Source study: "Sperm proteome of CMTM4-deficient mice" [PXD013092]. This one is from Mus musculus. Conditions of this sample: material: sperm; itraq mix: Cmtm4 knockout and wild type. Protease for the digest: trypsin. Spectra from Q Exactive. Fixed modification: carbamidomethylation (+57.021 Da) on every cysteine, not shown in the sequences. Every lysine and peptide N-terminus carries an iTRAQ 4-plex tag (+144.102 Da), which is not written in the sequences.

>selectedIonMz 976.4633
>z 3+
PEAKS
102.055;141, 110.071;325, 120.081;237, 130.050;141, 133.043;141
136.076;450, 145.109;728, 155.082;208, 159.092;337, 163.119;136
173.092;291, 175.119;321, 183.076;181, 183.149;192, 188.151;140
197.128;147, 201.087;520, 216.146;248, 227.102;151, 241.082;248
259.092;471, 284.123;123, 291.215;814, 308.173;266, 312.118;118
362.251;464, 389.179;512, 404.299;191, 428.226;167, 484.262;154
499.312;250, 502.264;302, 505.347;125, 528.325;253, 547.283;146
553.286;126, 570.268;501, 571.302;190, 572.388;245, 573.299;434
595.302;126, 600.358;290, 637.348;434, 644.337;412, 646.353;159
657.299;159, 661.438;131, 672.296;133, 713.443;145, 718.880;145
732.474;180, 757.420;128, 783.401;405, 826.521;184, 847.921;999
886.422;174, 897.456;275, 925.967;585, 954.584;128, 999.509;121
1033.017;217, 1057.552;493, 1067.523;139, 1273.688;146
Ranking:
  EDLAALEKDYEEVGVDSVEAEAEE, probability 0.99
PTMs: only the fixed ones
Elemental formula: C119[13C]6H195N27[15N]2O51
Cleavages seen: 12 of 23
Neutral mass: 2926.368 Da
Termini: one end was not made by the enzyme
Order not shown by the fragments: E1-D2, E7-D9, V15-D16, S17-E24
Fragment annotation:
102.06 E immonium
130.05 y1-H2O
136.08 Y immonium
145.11 tag ion
259.09 y2-H2O
389.18 b2
502.26 b3
573.30 b4
637.35 b9 2+
644.34 b5
718.88 b10 2+
757.42 b6
783.40 b11 2+
847.92 b12 2+
897.46 b13 2+
925.97 b14 2+
1033.02 b16 2+
1067.52 b17-H2O 2+
1273.69 b9